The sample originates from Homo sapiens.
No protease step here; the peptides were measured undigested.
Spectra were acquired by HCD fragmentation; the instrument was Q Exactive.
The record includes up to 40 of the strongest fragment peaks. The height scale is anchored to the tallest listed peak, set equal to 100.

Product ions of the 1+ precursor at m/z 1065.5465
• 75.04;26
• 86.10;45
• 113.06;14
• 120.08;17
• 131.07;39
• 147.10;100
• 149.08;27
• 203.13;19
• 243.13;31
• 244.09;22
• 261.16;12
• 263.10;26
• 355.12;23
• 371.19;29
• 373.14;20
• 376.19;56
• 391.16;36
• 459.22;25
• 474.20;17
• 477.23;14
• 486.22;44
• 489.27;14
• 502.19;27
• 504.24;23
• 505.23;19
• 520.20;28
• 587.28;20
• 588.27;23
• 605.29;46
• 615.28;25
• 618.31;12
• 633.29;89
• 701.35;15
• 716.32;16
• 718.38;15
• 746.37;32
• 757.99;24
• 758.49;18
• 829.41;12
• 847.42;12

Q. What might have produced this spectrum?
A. IEQDFITSL
Assignment confidence: very high, 99%

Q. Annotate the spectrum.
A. imm. L/I = 86.10, imm. F = 120.08, b2 = 243.13, int(EQD-18) = 355.12, b3 = 371.19, int(EQD) = 373.14, int(DFI) = 376.19, int(QDF) = 391.16, int(DFIT) = 477.23, b4 = 486.22, int(QDFI) = 504.24, int(EQDF) = 520.20, a5 = 605.29, b5-18 = 615.28, b5 = 633.29, a6 = 718.38, b6 = 746.37, b7-18 = 829.41, b7 = 847.42

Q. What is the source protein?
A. Lymphocyte antigen 75 (LY75, O60449), residues 994 to 1002.

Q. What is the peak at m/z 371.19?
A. That's b3 at m/z 371.19, in other words the first 3 residues (IEQ), charge 1+.